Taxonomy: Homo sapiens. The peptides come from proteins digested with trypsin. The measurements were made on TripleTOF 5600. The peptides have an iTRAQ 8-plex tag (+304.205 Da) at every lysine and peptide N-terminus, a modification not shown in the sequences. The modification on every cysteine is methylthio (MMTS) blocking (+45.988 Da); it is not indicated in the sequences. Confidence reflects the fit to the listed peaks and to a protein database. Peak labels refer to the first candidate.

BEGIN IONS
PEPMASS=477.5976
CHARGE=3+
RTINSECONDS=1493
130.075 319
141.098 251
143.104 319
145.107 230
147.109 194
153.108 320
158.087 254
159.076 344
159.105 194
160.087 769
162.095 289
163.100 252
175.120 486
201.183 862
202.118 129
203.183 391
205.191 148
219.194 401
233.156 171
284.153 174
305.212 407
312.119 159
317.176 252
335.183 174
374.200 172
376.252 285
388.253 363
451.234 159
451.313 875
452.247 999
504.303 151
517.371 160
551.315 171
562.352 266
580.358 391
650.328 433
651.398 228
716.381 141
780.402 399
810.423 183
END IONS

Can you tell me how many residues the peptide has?
Peptide length = 7 residues.

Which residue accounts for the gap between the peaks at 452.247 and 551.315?
The difference is 99.068, which corresponds to valine (V), residue mass 99.068.

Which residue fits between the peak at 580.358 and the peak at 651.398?
Spacing 71.040 -> alanine (A), residue mass 71.037.

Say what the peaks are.
cleaved tag = 305.212, y1 = 451.313, b1 = 452.247, b2 = 551.315, y2-H2O = 562.352, y2 = 580.358, y3 = 651.398, b4-CH4SO = 716.381

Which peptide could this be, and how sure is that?
M(+15.99)VNDAEK
Estimated confidence: 99%
Not ruled out: none